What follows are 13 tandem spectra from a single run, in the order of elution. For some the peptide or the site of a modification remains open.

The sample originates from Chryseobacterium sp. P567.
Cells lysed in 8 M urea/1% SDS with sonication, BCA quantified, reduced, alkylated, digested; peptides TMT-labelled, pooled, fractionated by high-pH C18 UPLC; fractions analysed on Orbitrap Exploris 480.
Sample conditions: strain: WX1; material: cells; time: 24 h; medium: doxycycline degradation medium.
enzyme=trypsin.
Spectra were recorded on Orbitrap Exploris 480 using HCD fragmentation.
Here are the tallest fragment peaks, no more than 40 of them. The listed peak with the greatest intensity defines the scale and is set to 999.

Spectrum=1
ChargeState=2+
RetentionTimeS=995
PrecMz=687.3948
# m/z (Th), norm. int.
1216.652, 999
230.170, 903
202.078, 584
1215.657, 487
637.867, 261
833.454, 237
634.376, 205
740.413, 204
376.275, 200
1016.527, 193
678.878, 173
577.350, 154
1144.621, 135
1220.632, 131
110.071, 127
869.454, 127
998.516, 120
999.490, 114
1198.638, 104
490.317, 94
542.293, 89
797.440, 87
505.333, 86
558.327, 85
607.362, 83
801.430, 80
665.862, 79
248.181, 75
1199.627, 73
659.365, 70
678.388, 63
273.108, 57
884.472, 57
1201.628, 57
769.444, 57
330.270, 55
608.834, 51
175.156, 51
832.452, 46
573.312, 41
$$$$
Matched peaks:
mz,ion
230.170,whole tag
330.270,a1
376.275,y1
490.317,y2
505.333,b2
577.350,y3
634.376,b3
678.388,prec-H2O^2
678.878,prec-NH3^2
740.413,y4
769.444,a4
797.440,b4
869.454,y5
884.472,b5
998.516,b6
999.490,y6-NH3
1016.527,y6
Peptide candidates:
1. [TMT6plex]-KFEYSNK[TMT6plex], 0.60
2. K[TMT6plex]FEYSNK[TMT6plex], 0.30
Protein match: Glutamate-1-semialdehyde 2,1-aminomutase (hemL, A0AAD1DVB4)
Position in protein: 423-429

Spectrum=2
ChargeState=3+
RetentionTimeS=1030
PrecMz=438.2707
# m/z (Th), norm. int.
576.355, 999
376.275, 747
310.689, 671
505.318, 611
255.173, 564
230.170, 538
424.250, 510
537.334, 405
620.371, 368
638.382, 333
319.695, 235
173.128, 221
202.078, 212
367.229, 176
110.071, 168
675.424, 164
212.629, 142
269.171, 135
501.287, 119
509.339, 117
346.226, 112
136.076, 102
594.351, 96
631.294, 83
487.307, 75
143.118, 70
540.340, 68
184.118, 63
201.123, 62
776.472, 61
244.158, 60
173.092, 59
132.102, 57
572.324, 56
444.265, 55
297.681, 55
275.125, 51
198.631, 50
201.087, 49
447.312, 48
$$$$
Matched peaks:
mz,ion
110.071,imm. H
173.092,internal AE-CO
173.128,internal TV-CO
184.118,b1^2
201.087,internal AE
201.123,internal TV
212.629,b2^2
230.170,whole tag
244.158,y2-H2O^2
269.171,b3^2
310.689,b4-H2O^2
319.695,b4^2
367.229,b1
376.275,y1
424.250,b2
487.307,y2-H2O
505.318,y2
509.339,a3
537.334,b3
576.355,y3
620.371,b4-H2O
638.382,b4
675.424,y4
776.472,y5
Peptide candidates:
1. [TMT6plex]-HGITVAEK[TMT6plex], 0.99
Elemental formula: C53[13C]8H103N13[15N]2O16
Mass error: -1.0 ppm
Cleavage: one end was not made by the enzyme

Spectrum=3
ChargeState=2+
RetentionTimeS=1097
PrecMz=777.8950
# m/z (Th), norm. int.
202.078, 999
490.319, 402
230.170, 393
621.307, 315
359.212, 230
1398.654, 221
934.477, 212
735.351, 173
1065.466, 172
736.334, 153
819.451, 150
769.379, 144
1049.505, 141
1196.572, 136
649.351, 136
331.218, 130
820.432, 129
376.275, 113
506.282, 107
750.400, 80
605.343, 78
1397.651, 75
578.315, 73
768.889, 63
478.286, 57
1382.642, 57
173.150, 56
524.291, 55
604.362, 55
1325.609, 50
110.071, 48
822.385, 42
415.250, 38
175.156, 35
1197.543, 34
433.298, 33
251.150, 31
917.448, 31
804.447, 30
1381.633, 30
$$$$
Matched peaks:
mz,ion
230.170,whole tag
331.218,a1
359.212,b1
376.275,y1
433.298,y2
478.286,a2
490.319,y3
506.282,b2
604.362,y4
621.307,b3
736.334,b4
768.889,prec-H2O^2
769.379,prec-NH3^2
819.451,y6
917.448,y7-NH3
934.477,y7
1049.505,y8
1065.466,b7
1196.572,y9
Peptide candidates:
1. [TMT6plex]-EFN[Deamidated]DSQNGGK[TMT6plex], 0.60
2. [TMT6plex]-EFNDSQN[Deamidated]GGK[TMT6plex], 0.40
Protein match: Catalase-peroxidase (katG, A0A411DK29)
Position in protein: 545-554

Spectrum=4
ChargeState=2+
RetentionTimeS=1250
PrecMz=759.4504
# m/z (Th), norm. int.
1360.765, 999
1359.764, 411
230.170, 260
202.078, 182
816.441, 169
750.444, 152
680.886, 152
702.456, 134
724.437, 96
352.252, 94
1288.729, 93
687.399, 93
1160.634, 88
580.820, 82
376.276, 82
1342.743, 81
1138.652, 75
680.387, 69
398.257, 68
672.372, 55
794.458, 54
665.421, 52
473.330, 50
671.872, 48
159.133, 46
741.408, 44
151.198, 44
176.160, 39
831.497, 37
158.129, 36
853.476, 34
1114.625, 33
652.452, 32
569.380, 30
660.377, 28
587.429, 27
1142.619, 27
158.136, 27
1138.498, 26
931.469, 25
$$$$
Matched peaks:
mz,ion
230.170,whole tag
376.276,y1
587.429,b1
665.421,y4
702.456,b2
750.444,prec-H2O^2
816.441,y5
853.476,b3
931.469,y6
1114.625,a6
1142.619,b6
Peptide candidates:
1. [TMT6plex]-K[TMT6plex]DEAAFK[TMT6plex] + a sodium ion in place of a proton (+21.982 Da) (site open), 0.90

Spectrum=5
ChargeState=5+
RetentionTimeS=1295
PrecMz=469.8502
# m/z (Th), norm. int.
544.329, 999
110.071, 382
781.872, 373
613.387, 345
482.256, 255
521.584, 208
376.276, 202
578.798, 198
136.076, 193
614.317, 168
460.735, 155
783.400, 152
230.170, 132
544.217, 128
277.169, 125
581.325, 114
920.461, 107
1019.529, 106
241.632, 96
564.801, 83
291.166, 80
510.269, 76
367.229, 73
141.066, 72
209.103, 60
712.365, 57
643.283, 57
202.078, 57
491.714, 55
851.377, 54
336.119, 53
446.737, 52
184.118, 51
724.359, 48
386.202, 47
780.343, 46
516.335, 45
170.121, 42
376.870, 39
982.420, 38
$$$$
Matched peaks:
mz,ion
110.071,imm. H
136.076,imm. Y
141.066,internal S[Dehydrated]A
184.118,b1^2
209.103,internal AH
230.170,whole tag
241.632,b2^2
291.166,b3^2
336.119,internal YGD
367.229,b1
376.276,y1
386.202,b8^3
460.735,b6^2
482.256,b2
510.269,b7^2
516.335,y3
521.584,b12^3
578.798,b8^2
581.325,b3
613.387,y4
614.317,b9^2
712.365,b4
724.359,b11^2
781.872,b12^2
783.400,b5
920.461,b6
1019.529,b7
Peptide candidates:
1. [TMT6plex]-HDVMAHVHAYGDVAPS[Dehydrated]AK[TMT6plex], 0.85
2. something unlisted, 0.15
Elemental formula: C99[13C]8H163N27[15N]2O28S
Mass error: -0.3 ppm
Protein match: Adenylosuccinate lyase (EU348_03110, A0A411DIM8)
Position in protein: 77-94

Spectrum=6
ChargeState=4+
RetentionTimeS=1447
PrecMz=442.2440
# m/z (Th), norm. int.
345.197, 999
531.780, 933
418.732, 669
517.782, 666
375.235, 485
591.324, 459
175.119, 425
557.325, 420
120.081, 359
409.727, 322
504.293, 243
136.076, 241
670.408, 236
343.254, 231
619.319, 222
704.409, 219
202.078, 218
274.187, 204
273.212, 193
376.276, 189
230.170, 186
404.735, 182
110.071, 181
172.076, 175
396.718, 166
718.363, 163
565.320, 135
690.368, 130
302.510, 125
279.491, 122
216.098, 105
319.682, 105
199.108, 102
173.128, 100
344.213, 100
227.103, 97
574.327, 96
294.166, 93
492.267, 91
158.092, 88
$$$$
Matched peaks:
mz,ion
110.071,imm. H
120.081,imm. F
158.092,y1-NH3
175.119,y1
199.108,internal PT
227.103,internal PE
230.170,whole tag
274.187,y2
279.491,b5^3
294.166,internal HR
319.682,b3^2
345.197,b1
409.727,b5-H2O^2
418.732,b5^2
492.267,internal HRPT
504.293,y4
531.780,b7^2
591.324,y5
704.409,y6
Peptide candidates:
1. [TMT6plex]-DHRPTPELSFT[Dehydrated]VR, 0.50
2. [TMT6plex]-DHRPTPELS[Dehydrated]FTVR, 0.30
3. something unlisted, 0.20

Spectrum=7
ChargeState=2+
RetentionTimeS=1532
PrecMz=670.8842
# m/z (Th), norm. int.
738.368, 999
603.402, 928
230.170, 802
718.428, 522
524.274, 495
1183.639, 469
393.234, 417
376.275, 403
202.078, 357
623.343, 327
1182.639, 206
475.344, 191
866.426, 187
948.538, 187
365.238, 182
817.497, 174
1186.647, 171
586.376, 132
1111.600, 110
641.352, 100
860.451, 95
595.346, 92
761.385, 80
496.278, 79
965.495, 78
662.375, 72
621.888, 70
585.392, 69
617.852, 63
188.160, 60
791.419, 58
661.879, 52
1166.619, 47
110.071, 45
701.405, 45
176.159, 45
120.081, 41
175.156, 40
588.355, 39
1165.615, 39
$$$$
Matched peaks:
mz,ion
230.170,whole tag
365.238,a1
376.275,y1
393.234,b1
475.344,y2
496.278,a2
524.274,b2
585.392,y3-H2O
586.376,y3-NH3
595.346,a3
603.402,y3
623.343,b3
661.879,prec-H2O^2
662.375,prec-NH3^2
701.405,y4-NH3
718.428,y4
738.368,b4
817.497,y5
866.426,b5
948.538,y6
965.495,b6
Peptide candidates:
1. [TMT6plex]-YMVN[Deamidated]QVK[TMT6plex], 0.99
Elemental formula: C55[13C]8H103N11[15N]2O16S
Mass error: -2.8 ppm

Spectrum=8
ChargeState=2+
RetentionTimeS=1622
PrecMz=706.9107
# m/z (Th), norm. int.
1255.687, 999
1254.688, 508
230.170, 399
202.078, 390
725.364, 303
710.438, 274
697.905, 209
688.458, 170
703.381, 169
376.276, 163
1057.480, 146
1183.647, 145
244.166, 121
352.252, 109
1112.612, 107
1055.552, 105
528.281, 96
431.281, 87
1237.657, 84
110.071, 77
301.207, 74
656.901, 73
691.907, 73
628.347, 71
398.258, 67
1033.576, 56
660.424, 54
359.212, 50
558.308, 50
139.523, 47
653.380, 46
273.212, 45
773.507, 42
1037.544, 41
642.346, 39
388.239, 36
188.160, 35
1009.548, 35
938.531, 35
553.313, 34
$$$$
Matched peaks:
mz,ion
230.170,whole tag
273.212,a1
301.207,b1
376.276,y1
388.239,b2
688.458,y4
697.905,prec-H2O^2
725.364,b5
1009.548,a8
1037.544,b8
1112.612,y8
Peptide candidates:
1. [TMT6plex]-ASSLDQIAK[TMT6plex], carrying a sodium ion in place of a proton (+21.982 Da) at an undetermined site, 0.90
Protein match: Periplasmic chaperone PpiD (EU348_13335, A0A411DP82)
Position in protein: 599-607

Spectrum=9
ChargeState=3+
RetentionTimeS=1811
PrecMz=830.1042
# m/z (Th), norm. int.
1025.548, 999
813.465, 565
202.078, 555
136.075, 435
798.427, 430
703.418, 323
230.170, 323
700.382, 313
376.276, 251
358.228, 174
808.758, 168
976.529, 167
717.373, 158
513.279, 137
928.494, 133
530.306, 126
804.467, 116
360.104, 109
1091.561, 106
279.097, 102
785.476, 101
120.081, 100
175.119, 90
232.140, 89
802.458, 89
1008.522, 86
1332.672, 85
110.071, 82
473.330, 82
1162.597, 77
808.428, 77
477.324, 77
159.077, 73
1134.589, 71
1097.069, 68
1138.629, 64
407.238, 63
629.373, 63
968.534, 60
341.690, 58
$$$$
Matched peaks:
mz,ion
136.075,imm. Y
159.077,internal AS
175.119,y1
230.170,whole tag
279.097,internal YN[Deamidated]
358.228,b1
513.279,y10^2
530.306,y5
629.373,y6
700.382,b5
785.476,a6
813.465,b6
928.494,y9
976.529,b7
1008.522,y10-NH3
1025.548,y10
1091.561,b8
1138.629,y11
1162.597,b9
1332.672,b11-H2O
Peptide candidates:
1. [TMT6plex]-QPTSGIYN[Deamidated]ASTIPGNQVAGINR, 0.98
Elemental formula: C104[13C]4H175N30[15N]O36
Mass error: -0.5 ppm
Protein match: Vgr family protein (EU348_20590, A0A411DSY7)
Position in protein: 92-113

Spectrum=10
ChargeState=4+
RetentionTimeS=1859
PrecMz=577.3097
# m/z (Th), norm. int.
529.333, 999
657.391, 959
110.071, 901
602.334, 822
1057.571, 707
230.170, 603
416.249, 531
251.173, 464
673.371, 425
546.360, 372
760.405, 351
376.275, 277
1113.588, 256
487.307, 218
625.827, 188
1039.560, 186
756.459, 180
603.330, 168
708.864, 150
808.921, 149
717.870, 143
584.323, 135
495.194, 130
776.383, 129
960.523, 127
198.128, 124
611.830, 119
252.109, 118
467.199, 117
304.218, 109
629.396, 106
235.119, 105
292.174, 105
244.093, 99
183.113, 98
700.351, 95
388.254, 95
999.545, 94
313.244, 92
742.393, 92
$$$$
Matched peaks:
mz,ion
110.071,imm. H
183.113,internal LS[Dehydrated]
230.170,whole tag
235.119,internal HP
244.093,internal NE
252.109,internal NH
376.275,y1
388.254,a1
416.249,b1
487.307,y2-H2O
495.194,internal NENH
529.333,b2
602.334,y3-NH3
625.827,b8^2
629.396,a3
657.391,b3
673.371,y4-NH3
708.864,b10-H2O^2
717.870,b10^2
742.393,y5-NH3
756.459,b4
808.921,b12^2
999.545,b6
1039.560,y8-NH3
1113.588,b7
Peptide candidates:
1. [TMT6plex]-WLQVNENHPSLS[Dehydrated]ANEK[TMT6plex], 0.35
2. [TMT6plex]-WLQVNENHPS[Dehydrated]LSANEK[TMT6plex], 0.30
3. [TMT6plex]-WLQVNENHPSLSANE[Dehydrated]K[TMT6plex], 0.20

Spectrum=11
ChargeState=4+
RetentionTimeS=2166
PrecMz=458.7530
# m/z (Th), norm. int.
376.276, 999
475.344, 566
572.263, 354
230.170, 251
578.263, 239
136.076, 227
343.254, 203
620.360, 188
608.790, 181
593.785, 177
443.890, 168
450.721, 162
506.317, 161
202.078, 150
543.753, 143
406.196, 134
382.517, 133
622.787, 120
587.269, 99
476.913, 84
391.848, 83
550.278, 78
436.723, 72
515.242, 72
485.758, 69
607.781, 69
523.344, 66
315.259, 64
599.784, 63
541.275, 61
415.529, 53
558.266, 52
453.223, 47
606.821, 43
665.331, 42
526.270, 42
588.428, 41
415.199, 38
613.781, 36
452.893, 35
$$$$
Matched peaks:
mz,ion
136.076,imm. Y
230.170,whole tag
315.259,a1
343.254,b1
376.276,y1
475.344,y2
506.317,b2
541.275,y8-H2O^2
550.278,y8^2
588.428,y3
606.821,y9^2
620.360,b3
Peptide candidates:
1. [TMT6plex]-IYNLEEGSALVK[TMT6plex], carrying a calcium ion in place of two protons (+37.947 Da) at an undetermined site, 0.90

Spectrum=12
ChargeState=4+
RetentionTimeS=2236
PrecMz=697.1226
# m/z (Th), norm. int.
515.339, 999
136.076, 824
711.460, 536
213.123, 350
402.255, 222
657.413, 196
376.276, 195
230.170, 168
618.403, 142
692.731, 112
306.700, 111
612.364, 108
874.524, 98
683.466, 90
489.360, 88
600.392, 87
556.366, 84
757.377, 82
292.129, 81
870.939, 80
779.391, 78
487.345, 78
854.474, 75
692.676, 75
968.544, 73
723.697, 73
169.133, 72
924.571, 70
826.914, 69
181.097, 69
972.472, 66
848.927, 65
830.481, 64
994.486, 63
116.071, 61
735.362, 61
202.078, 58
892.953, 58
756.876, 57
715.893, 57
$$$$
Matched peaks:
mz,ion
136.076,imm. Y
230.170,whole tag
292.129,internal YQ
376.276,y1
402.255,b2
487.345,a3
489.360,y2
515.339,b3
600.392,y3-H2O
618.403,y3
683.466,a5
711.460,b5
826.914,y13-NH3^2
874.524,b6
Peptide candidates:
1. [TMT6plex]-ATIPVYQNITTTAVTNPDEIK[TMT6plex] with a calcium ion in place of two protons (+37.947 Da) (unlocalised), 0.40
2. something unlisted, 0.60

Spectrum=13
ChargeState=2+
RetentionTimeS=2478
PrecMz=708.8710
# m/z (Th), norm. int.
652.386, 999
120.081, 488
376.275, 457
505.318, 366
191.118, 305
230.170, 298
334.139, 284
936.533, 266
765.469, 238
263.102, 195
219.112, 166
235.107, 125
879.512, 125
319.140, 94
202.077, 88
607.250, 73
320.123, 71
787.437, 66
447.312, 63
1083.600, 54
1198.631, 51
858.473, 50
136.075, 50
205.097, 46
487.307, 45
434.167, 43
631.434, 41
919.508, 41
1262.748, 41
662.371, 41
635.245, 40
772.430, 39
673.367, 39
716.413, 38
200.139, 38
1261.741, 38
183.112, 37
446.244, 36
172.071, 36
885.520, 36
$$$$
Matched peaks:
mz,ion
120.081,imm. F
172.071,internal GN
191.118,a2
205.097,internal FG
219.112,b2
230.170,whole tag
235.107,internal FD-CO
263.102,internal FD
319.140,internal FGN
320.123,internal DFG
334.139,b3
376.275,y1
434.167,internal DFGN
487.307,y2-H2O
505.318,y2
635.245,b6-NH3
652.386,y3
765.469,y4
879.512,y5
919.508,y6-NH3
936.533,y6
1083.600,y7
1198.631,y8
Peptide candidates:
1. AFDFGNIFEK[TMT6plex], 0.99
Elemental formula: C65[13C]4H98N13[15N]O18
Mass error: -1.0 ppm